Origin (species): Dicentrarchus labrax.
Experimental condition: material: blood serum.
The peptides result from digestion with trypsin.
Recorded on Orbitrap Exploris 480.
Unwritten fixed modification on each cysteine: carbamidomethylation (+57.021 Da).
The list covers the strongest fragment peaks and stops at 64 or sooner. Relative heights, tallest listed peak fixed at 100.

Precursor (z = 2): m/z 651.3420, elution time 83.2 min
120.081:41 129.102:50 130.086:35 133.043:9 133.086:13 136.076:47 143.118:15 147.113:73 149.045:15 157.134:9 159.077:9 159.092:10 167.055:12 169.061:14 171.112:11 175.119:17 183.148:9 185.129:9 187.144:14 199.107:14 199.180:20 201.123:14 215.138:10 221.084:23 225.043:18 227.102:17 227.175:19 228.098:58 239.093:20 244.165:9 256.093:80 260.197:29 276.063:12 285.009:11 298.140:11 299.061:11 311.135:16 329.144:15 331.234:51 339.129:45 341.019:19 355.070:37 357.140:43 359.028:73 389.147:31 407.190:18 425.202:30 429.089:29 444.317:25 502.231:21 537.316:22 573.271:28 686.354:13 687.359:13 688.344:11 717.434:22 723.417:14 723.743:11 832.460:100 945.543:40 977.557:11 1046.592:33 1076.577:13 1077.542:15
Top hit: [+26.0157]-DNTIDCIIAIK
Assignment confidence: 0.85
Modified residues: an acetaldehyde adduct on the N-terminus; Share of listed intensity explained: 54%; Cleavages seen: 8 of 10; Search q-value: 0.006
Identified fragments: 129.102 [y1-H2O]; 130.086 [y1-NH3]; 133.043 [imm(C(cam))]; 147.113 [y1]; 157.134 [IA-CO internal]; 185.129 [IA internal]; 187.144 [TI-CO internal]; 199.180 [II-CO internal]; 215.138 [TI internal]; 227.175 [II internal]; 228.098 [a2]; 256.093 [b2]; 260.197 [y2]; 276.063 [DC internal]; 329.144 [a3]; 331.234 [y3]; 339.129 [b3-H2O]; 357.140 [b3]; 389.147 [IDC internal]; 444.317 [y4]; 502.231 [IDCI internal]; 717.434 [y6]; 832.460 [y7]; 945.543 [y8]; 1046.592 [y9]